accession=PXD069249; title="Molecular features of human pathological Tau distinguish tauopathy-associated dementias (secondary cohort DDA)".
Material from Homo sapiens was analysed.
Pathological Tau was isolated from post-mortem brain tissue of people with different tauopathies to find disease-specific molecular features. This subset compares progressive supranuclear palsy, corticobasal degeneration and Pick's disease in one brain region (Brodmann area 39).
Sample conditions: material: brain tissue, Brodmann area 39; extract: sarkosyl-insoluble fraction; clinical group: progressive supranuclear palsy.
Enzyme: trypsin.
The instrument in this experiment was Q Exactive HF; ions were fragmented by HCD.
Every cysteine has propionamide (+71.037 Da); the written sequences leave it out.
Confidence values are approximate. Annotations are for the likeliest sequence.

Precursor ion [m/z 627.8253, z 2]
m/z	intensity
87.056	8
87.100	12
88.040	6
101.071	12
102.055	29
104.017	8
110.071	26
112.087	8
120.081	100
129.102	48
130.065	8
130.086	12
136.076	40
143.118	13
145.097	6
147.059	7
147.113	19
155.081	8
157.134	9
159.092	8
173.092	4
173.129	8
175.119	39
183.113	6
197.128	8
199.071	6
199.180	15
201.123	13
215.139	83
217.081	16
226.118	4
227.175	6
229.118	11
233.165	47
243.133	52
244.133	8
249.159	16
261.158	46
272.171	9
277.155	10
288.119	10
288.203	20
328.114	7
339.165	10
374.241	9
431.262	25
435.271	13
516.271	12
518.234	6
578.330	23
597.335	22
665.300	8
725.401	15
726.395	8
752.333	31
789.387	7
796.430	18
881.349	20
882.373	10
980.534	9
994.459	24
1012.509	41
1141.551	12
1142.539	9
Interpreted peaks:
- 147.113: y1
- 261.158: y2
- 374.241: y3
- 431.262: y4
- 578.330: y5
- 725.401: y6
- 796.430: y7
- 1012.509: y9
- 1141.551: y10
- 243.133: b2
- 129.102: y1-H2O
- 130.086: y1-NH3
- 244.133: y2-NH3
- 215.139: a2
- 288.119: SEA internal
- 87.056: imm(N)
- 102.055: imm(E)
- 120.081: imm(F)
First choice: IESEAFFGLNK 99%
Formula: C58H87N13O18; Monoisotopic mass: 1253.6292 Da; Intensity explained: 48%; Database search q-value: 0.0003; Species: Homo sapiens; Neutral mass: 1253.636 Da